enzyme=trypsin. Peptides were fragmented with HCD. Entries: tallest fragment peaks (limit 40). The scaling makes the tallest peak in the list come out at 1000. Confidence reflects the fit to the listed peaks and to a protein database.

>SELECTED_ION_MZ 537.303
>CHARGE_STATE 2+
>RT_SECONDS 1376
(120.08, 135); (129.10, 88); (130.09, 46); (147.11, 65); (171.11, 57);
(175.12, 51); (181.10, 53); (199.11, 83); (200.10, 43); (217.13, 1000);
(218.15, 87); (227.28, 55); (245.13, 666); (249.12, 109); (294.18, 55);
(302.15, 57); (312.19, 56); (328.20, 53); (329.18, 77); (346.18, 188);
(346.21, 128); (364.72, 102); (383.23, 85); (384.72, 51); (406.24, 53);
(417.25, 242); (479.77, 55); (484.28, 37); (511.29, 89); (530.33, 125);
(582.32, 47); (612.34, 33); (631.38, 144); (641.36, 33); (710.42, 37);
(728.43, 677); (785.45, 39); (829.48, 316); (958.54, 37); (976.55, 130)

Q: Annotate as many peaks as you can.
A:
147.11: y1+ +K
218.15: y2+ +A
346.21: y3+ +Q
417.25: y4+ +A
530.33: y5+ +L
631.38: y6+ +T
728.43: y7+ +P
364.72: y7++
829.48: y8+ +T
976.55: y9+ +F
245.13: b2+ +PF
346.18: b3+ +T
129.10: y1-H2O+
130.09: y1-NH3+
328.20: y3-H2O+
329.18: y3-NH3+
710.42: y7-H2O+
406.24: y8-H2O++
958.54: y9-H2O+
479.77: y9-H2O++
217.13: a2+
171.11: int TP-CO
181.10: int TP-H2O
199.11: int TP
200.10: int AQ
249.12: int FT
294.18: int PTL-H2O
312.19: int PTL
383.23: int PTLA
511.29: int PTLAQ
582.32: int PTLAQA
120.08: imm F

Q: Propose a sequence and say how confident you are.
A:
1) PFTPTLAQAK, probability 99%

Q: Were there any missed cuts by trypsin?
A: Zero.

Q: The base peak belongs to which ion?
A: m/z 217.13 is assigned as a2+, that is, the first 2 residues (PF), charge 1+, minus CO.

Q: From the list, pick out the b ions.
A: b2 and b3.

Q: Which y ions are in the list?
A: y1, y2, y3, y4, y5, y6, y7, y8 and y9.